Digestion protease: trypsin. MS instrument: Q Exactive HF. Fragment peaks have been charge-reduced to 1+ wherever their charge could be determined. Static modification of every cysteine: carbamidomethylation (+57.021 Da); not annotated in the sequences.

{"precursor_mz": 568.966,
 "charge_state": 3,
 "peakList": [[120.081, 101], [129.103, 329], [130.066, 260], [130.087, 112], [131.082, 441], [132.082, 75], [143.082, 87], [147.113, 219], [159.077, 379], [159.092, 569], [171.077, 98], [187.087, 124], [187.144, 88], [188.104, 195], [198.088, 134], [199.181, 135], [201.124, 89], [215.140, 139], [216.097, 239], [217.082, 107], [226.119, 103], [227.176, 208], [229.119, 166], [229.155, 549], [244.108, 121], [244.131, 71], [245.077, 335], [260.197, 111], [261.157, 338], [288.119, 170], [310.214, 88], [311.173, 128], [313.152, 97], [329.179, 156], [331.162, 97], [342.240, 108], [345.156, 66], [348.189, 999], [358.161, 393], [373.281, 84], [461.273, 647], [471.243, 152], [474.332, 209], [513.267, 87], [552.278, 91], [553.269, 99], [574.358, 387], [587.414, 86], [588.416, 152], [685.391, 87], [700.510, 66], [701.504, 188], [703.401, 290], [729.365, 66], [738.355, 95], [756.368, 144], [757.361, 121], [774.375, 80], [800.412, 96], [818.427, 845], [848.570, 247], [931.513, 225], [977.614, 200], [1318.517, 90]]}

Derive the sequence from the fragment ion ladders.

The precursor ion at m/z 568.966 carries charge 3+, so its neutral mass is 1703.876 Da.

From a start of water plus a proton (19.018), the y ions read from the C-terminal end:
y1 147.113: +128.095 = K
y2 261.157: +114.044 = N
y3 348.189: +87.032 = S
y4 461.273: +113.084 = L/I
y5 574.358: +113.085 = L/I
y6 703.401: +129.043 = E
y7 818.427: +115.026 = D
y8 931.513: +113.086 = L/I
Last y ion to whole peptide (MH+): 773.37 = residues not identified by this step

b series read N-terminus first; origin at a proton (1.007):
b2 216.097: +215.090 = tentatively N + T, or Q + S, order unknown
b3 329.179: +113.082 = L/I
b ion 774.375: +445.196 = residues not identified by this step

That gives <215.090>L<445.196>LDELLSNK; these steps do not settle the rest. L stands for leucine or isoleucine, which have the same mass.

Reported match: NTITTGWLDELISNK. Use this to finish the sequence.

NT accounts for the 215.090 gap (calc. 215.091).
TTGW accounts for the 445.196 gap (calc. 445.196).
Its calculated mass is 1703.873 Da, and the precursor gives 1703.876.

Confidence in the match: 0.99
Ions assigned:
  147.113 y1
  261.157 y2
  131.082 y2(2+)
  348.189 y3
  461.273 y4
  574.358 y5
  703.401 y6
  818.427 y7
  931.513 y8
  216.097 b2
  329.179 b3
  774.375 b7
  129.103 y1-H2O
  130.087 y1-NH3
  244.131 y2-NH3
  331.162 y3-NH3
  685.391 y6-H2O
  800.412 y7-H2O
  198.088 b2-H2O
  311.173 b3-H2O
  513.267 b5-H2O
  756.368 b7-H2O
  757.361 b7-NH3
  188.104 a2
  159.077 int(TG)
  187.144 int(TI-CO)
  199.181 int(LI-CO)
  201.124 int(IS)
  215.140 int(TI)
  217.082 int(DE-CO)
  227.176 int(LI)
  229.119 int(LD)
  244.108 int(GW)
  245.077 int(DE)
  345.156 int(TGW)
  358.161 int(LDE)
  471.243 int(LDEL)
  159.092 immonium W